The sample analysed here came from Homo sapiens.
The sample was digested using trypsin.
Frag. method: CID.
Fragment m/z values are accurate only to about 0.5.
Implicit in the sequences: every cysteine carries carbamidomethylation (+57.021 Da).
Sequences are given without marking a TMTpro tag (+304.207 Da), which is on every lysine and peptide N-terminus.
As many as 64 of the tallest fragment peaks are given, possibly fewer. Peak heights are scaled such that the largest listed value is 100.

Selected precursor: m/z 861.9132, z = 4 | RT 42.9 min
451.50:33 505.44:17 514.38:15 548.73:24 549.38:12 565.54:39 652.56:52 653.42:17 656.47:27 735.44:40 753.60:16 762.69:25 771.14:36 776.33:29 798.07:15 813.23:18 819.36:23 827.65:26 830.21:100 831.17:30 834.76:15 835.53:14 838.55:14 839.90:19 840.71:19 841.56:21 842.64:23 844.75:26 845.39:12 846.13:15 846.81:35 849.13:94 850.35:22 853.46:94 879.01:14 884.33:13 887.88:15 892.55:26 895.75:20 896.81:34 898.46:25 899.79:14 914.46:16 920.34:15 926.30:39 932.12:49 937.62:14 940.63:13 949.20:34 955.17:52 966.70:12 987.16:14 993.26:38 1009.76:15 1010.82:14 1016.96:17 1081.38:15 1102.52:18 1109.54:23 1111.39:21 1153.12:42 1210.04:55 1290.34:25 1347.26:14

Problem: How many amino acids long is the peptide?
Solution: Peptide length = 26 residues.

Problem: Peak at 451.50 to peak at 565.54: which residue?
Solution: The gap equals 114.04 and corresponds to asparagine (N), which has a residue mass of 114.04.

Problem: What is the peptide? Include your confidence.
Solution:
  ADMLCNSQSNDILQHQGSNCGGTSNK	very strong

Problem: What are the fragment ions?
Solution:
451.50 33 y1
505.44 17 n/a
514.38 15 n/a
548.73 24 n/a
549.38 12 n/a
565.54 39 y2
652.56 52 y3
653.42 17 y3 isotope
656.47 27 n/a
735.44 40 b4
753.60 16 y4
762.69 25 n/a
771.14 36 n/a
776.33 29 n/a
798.07 15 n/a
813.23 18 n/a
819.36 23 n/a
827.65 26 n/a
830.21 100 n/a
831.17 30 n/a
834.76 15 n/a
835.53 14 n/a
838.55 14 n/a
839.90 19 y13 2+
840.71 19 n/a
841.56 21 n/a
842.64 23 n/a
844.75 26 n/a
845.39 12 n/a
846.13 15 n/a
846.81 35 n/a
849.13 94 n/a
850.35 22 n/a
853.46 94 n/a
879.01 14 n/a
884.33 13 b13 2+
887.88 15 n/a
892.55 26 n/a
895.75 20 b5
896.81 34 y14 2+
898.46 25 n/a
899.79 14 n/a
914.46 16 n/a
920.34 15 n/a
926.30 39 n/a
932.12 49 n/a
937.62 14 n/a
940.63 13 n/a
949.20 34 n/a
955.17 52 n/a
966.70 12 n/a
987.16 14 n/a
993.26 38 n/a
1009.76 15 b6 or y7-H2O
1010.82 14 n/a
1016.96 17 b15 2+
1081.38 15 n/a
1102.52 18 n/a
1109.54 23 n/a
1111.39 21 y18 2+
1153.12 42 n/a
1210.04 55 b19 2+
1290.34 25 n/a
1347.26 14 n/a

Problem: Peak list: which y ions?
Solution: y1, y2, y3, y4, y13, y14 and y18.

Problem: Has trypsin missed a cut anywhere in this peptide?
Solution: None.